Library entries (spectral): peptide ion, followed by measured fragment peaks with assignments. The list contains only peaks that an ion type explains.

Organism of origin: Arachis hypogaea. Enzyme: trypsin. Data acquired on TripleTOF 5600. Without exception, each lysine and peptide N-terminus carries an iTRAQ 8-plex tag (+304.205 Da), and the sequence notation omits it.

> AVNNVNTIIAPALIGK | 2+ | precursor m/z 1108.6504
376.249|10000 b1
451.320|6116 y1
475.320|4076 b2
508.333|6303 y2
589.351|2542 b3
621.428|1544 y3
703.399|3019 b4
902.594|5610 y6
973.651|5354 y7
1100.175|3046 precursor-NH3^2+
1130.660|3070 b8
1199.802|1654 y9
1243.750|3038 b9
1314.745|4068 b10
Reliability: confident, 99%